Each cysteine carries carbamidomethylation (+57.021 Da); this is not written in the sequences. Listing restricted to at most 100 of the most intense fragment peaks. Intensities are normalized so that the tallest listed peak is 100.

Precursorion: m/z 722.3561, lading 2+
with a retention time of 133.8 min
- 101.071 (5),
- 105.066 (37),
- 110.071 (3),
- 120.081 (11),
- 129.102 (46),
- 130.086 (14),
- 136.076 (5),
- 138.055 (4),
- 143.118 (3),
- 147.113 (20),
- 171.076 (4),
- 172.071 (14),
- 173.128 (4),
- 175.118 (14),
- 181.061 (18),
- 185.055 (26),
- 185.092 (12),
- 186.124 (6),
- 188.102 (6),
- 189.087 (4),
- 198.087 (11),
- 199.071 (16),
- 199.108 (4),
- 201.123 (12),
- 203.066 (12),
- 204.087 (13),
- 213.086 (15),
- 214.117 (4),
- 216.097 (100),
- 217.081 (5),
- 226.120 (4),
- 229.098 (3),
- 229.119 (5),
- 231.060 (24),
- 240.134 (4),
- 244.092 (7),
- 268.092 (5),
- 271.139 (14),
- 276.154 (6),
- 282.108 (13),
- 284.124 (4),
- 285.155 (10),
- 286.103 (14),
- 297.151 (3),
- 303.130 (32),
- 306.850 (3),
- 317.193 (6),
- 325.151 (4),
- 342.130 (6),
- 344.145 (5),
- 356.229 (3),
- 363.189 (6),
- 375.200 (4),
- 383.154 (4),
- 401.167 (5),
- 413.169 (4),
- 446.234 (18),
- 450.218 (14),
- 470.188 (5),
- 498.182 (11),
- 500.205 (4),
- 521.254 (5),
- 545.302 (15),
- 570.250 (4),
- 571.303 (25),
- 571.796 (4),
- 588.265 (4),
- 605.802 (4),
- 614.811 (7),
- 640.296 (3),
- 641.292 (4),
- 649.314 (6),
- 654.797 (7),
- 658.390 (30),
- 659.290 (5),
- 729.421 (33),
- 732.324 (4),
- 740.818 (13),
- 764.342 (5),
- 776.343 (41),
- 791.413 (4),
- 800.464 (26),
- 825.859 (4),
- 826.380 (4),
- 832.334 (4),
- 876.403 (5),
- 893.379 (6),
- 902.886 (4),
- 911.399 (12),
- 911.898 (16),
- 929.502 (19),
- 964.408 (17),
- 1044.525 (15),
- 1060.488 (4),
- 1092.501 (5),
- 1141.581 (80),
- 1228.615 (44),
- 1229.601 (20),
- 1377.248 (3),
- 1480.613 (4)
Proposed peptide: SQSPDEAALVEAAR
Reliability: 0.99
Formula: C59H98N18O24
Theoretical neutral mass: 1442.7001 Da
Explained intensity: 47%
Bond coverage: 11 of 13
Source protein: Phospholipid-transporting ATPase (TRIADDRAFT_23045, B3RSC3)
Residues whose order the peaks leave open: S1-Q2
Assignments: 175.118 -> y1, 317.193 -> y3, 446.234 -> y4, 545.302 -> y5, 658.390 -> y6, 729.421 -> y7, 800.464 -> y8, 929.502 -> y9, 1044.525 -> y10, 1141.581 -> y11, 1228.615 -> y12, 614.811 -> y12^2, 216.097 -> b2, 303.130 -> b3, 605.802 -> y12-18^2, 198.087 -> b2-18, 199.071 -> b2-17, 286.103 -> b3-17, 383.154 -> b4-17, 498.182 -> b5-17, 188.102 -> a2, 185.092 -> internal SP, 201.123 -> internal VE-28, 213.086 -> internal PD, 229.119 -> internal VE, 342.130 -> internal PDE, 413.169 -> internal PDEA, 101.071 -> imm. Q

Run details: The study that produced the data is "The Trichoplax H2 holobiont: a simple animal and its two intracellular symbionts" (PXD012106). Source species: Trichoplax sp. H2. The protease here was trypsin. Precursors were fragmented using HCD; instrument: Q Exactive.